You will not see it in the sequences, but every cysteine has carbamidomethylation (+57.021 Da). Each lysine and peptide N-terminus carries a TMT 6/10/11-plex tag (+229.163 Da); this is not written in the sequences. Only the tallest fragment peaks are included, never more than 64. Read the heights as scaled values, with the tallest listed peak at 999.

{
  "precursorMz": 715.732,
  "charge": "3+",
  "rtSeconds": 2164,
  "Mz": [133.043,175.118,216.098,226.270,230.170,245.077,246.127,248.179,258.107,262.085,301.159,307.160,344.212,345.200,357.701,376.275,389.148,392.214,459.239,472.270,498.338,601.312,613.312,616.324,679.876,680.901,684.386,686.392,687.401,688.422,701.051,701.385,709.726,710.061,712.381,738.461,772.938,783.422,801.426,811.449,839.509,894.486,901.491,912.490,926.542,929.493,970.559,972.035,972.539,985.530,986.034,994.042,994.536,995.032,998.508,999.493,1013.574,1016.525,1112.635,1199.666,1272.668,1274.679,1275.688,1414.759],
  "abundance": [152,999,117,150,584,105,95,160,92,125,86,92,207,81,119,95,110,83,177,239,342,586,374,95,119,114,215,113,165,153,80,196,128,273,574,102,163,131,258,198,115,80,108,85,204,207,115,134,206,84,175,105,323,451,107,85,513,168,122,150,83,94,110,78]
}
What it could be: {"NQELSQSVSSTTRPLLR": 0.99}
Mods: only the fixed ones; Cleavages seen: 8 of 16; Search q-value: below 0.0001; Protein match: TATA element modulatory factor (TMF1, P82094); Organism: Homo sapiens; Observed mass: 2144.174 Da; Order not fixed by the main ion series: L4-S5, V8-R13, P14-L16
Matched peaks: 175.118 (y1), 498.338 (y4), 772.938 (y14++), 901.491 (y16++), 344.212 (b1), 472.270 (b2), 601.312 (b3), 801.426 (b5), 929.493 (b6), 1016.525 (b7), 986.034 (b16++), 738.461 (y6-NH3), 839.509 (y7-NH3), 926.542 (y8-NH3), 1013.574 (y9-NH3), 1112.635 (y10-NH3), 1199.666 (y11-NH3), 1414.759 (y13-NH3), 783.422 (b5-H2O), 998.508 (b7-H2O), 999.493 (b7-NH3), 709.726 (parent-H2O+++), 710.061 (parent-NH3+++), 216.098 (int SQ), 258.107 (int QE), 230.170 (tag ion)

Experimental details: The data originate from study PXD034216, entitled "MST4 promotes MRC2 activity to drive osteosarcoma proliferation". The sample is from Homo sapiens. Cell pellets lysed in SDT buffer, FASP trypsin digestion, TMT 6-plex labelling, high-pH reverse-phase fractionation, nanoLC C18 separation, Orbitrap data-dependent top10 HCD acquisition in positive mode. Sample conditions: strain: SaOS-2; material: osteosarcoma cells; tmt mix: MST4 overexpression and empty vector control, three replicates each. Peptides were generated by digestion with trypsin. Setup: Orbitrap Fusion, HCD.